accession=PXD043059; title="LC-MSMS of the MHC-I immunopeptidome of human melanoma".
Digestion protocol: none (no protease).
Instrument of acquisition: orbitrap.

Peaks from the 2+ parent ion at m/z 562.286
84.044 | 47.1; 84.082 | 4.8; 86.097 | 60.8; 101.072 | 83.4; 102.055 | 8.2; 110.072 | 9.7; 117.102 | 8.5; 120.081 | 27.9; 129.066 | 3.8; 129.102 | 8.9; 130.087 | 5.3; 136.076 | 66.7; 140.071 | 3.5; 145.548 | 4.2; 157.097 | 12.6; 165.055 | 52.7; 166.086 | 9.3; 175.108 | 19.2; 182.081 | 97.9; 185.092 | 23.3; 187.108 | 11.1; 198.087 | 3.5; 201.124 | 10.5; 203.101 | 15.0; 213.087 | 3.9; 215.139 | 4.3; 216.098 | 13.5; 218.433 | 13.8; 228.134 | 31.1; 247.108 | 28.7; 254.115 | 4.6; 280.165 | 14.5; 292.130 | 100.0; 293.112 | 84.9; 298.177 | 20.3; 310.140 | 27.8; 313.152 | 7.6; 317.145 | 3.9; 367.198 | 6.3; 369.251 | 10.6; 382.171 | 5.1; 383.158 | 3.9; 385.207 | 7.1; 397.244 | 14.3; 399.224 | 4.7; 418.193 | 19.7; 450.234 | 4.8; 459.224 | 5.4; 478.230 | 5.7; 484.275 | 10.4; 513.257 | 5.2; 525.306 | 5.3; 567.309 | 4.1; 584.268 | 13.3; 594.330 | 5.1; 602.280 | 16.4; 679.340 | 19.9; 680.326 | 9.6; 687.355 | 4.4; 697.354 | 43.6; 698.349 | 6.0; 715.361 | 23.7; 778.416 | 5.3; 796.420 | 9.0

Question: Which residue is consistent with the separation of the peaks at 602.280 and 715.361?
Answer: Measured gap 113.081 versus residue mass 113.084: a match to leucine or isoleucine (L/I).

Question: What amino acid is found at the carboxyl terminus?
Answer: Y, tyrosine.

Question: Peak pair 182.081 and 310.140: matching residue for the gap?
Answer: Observed difference: 128.059. Matching residue: glutamine (Q). Residue mass: 128.059.

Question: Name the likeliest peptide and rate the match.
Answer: TTQSPSLVQY, 99%

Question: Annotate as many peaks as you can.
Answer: 84.044 (imm Q-NH3), 86.097 (imm L/I), 101.072 (imm Q), 136.076 (imm Y), 175.108 (a2), 182.081 (y1), 185.092 (b2-H2O), 198.087 (internal QS-H2O), 201.124 (internal SL), 203.101 (b2), 216.098 (internal QS), 228.134 (internal VQ), 280.165 (internal PSL-H2O), 292.130 (y2-H2O), 293.112 (y2-NH3), 298.177 (internal PSL), 310.140 (y2), 313.152 (b3-H2O), 317.145 (internal TQS), 385.207 (internal SPSL), 397.244 (internal PSLV), 418.193 (b4), 525.306 (internal PSLVQ), 584.268 (b6-H2O), 602.280 (b6), 697.354 (b7-H2O), 715.361 (b7), 796.420 (b8-H2O)

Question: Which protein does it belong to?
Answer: Ubiquitin-associated protein 2-like (UBAP2L, Q14157), residues 395 to 404.

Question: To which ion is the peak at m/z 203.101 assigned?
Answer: m/z 203.101 is labelled b2, which refers to the first 2 residues (TT), charge 1+.

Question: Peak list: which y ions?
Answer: y1 and y2.